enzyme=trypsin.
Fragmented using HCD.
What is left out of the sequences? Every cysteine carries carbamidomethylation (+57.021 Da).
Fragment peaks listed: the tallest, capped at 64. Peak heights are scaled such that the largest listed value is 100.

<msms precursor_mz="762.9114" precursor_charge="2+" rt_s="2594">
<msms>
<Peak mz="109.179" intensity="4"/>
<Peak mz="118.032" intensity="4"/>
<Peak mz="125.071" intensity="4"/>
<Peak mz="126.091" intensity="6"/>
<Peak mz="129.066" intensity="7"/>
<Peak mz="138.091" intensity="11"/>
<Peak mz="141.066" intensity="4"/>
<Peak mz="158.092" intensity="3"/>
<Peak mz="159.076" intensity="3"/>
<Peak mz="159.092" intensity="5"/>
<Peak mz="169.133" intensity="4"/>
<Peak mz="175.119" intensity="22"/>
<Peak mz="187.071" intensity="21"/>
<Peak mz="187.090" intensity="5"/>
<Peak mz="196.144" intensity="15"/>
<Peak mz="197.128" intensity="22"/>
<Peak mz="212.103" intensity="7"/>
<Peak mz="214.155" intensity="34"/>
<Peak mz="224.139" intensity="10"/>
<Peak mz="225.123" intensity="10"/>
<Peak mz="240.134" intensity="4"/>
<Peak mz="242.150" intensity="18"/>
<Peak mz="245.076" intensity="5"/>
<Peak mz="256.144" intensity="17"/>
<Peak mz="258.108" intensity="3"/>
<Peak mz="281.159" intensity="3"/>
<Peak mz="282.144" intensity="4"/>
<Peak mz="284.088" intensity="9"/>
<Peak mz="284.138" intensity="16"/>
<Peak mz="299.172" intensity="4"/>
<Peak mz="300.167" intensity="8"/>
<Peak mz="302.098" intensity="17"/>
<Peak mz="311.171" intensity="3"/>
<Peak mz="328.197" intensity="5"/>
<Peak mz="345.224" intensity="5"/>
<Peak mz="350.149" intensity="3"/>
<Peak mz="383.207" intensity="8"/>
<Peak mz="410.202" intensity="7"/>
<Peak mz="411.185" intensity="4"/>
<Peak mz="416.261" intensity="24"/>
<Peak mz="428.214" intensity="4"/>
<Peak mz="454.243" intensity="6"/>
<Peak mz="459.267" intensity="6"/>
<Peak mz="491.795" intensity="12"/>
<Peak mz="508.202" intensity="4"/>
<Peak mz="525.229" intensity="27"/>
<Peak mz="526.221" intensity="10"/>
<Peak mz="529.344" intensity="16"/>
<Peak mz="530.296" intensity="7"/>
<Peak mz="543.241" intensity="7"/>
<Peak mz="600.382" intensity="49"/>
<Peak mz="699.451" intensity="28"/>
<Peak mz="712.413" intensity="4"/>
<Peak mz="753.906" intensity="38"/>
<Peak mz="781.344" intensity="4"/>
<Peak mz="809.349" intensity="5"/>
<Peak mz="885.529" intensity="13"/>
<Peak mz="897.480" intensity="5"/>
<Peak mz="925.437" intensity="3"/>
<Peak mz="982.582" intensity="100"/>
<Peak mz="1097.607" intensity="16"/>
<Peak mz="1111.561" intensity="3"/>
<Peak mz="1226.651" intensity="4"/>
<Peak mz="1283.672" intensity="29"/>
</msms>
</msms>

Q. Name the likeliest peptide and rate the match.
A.
1. QLGEDPWVAIAK(ac)R (0.90)

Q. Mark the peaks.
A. 982.582 [y(8)+]; 600.382 [y(5)+]; 753.906 [precursor-H2O++]; 214.155 [a(2)+]; 1283.672 [y(11)+]; 699.451 [y(6)+]; 525.229 [b(5)-H2O+]; 416.261 [y(3)+]; 175.119 [y(1)+]; 187.071 [internal GE]; 242.150 [b(2)+]; 302.098 [internal GED]; 256.144 [internal PW-CO]; 1097.607 [y(9)+]; 284.138 [internal PW]; 529.344 [y(4)+]; 885.529 [y(7)+]; 491.795 [y(8)++]; 225.123 [b(2)-NH3+]; 224.139 [b(2)-H2O+]; 284.088 [internal GED-H2O]; 383.207 [internal PWV]; 543.241 [b(5)+]; 410.202 [b(4)-H2O+]; 454.243 [internal PWVA]; 126.091 [K(ac)-NH3 immonium]; 345.224 [y(2)+]; 328.197 [y(2)-NH3+]; 809.349 [b(7)-NH3+]; 159.092 [W immonium]; 245.076 [internal ED]; 1226.651 [y(10)+]; 299.172 [b(3)+]; 282.144 [b(3)-NH3+]; 411.185 [b(4)-NH3+]; 428.214 [b(4)+]; 925.437 [b(8)+]; 281.159 [b(3)-H2O+]; 158.092 [y(1)-NH3+]; 159.076 [internal GE-CO]